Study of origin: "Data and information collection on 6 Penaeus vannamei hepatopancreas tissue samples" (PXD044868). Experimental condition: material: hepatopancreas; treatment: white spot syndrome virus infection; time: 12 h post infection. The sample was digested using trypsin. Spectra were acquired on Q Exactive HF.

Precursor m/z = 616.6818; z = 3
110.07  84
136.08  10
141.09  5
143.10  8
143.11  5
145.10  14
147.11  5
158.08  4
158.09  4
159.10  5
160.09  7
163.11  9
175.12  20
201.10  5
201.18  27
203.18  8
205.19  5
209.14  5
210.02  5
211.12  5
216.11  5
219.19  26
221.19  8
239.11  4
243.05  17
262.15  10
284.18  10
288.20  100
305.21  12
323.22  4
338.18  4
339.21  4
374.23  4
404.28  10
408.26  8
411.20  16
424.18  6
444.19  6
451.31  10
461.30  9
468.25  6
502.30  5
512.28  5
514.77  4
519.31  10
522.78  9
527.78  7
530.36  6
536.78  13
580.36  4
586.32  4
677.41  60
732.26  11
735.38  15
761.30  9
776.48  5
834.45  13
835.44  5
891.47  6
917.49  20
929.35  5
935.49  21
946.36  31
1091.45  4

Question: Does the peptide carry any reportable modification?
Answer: Yes. Present: an iTRAQ 8-plex tag on the N-terminus and an iTRAQ 8-plex tag on K10.

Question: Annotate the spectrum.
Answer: y2 +K(itraq8)E (580.36), y3 +P (677.41), y3++ (339.21), y4 +V (776.48), b1 +(itraq8)-V (404.28), b2 +D (519.31), b4 +SE (735.38), b5 +V (834.45), b6 +T (935.49), b7++ +H (536.78), b8++ +V (586.32), b6-H2O (917.49), b7-H2O++ (527.78), VTH internal (338.18), H immonium (110.07)

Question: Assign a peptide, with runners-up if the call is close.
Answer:
1. (itraq8)-VDSEVTHVPK(itraq8)E, very strong

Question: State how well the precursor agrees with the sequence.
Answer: The deviation from the calculated m/z of 616.6823 is -0.8 ppm.

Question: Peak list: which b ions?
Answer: b1, b2, b4, b5, b6, b7 and b8.

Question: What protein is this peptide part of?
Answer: Uncharacterized protein (C7M84_009437, A0A3R7PHP6), residues 329 to 339.

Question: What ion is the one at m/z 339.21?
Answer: The peak at m/z 339.21 belongs to y3++, i.e. the last 3 residues (PKE), charge 2+.